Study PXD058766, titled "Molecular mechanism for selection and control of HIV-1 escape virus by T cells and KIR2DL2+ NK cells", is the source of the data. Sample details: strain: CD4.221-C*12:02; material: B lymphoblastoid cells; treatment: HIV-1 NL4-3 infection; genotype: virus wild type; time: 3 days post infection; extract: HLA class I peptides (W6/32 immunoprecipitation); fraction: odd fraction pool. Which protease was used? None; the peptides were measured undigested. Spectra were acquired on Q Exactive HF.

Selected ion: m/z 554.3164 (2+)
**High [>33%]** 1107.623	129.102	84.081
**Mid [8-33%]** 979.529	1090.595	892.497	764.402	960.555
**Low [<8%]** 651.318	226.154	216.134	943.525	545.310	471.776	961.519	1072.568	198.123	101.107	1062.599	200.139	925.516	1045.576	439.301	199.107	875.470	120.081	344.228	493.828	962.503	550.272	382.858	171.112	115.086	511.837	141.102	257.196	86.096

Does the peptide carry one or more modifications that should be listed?
No, none.

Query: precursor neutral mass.
1106.618 Da, where the mass equals 2 times (m/z − 1.00728).

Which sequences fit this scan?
{"KSKLTRNNF": "99%"}

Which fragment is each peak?
y4+ = 550.272, y5+ = 651.318, y6+ = 764.402, y7+ = 892.497, y8+ = 979.529, b2+ = 216.134, b3+ = 344.228, b8++ = 471.776, y7-NH3+ = 875.470, y8-H2O+ = 961.519, y8-NH3+ = 962.503, b2-H2O+ = 198.123, b2-NH3+ = 199.107, b4-H2O+ = 439.301, b8-NH3+ = 925.516, a1+ = 101.107, precursor-H2O++ = 545.310, precursor+ = 1107.623, imm K-NH3 = 84.081, imm L/I = 86.096, imm F = 120.081

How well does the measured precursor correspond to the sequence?
The theoretical value, m/z 554.3171, yields a relative error of -1.3 ppm.

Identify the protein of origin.
Non-selective voltage-gated ion channel VDAC2 (VDAC2, P45880, Homo sapiens), residues 172 to 180.

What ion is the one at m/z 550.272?
m/z 550.272 represents y4+, namely the last 4 residues (RNNF), charge 1+.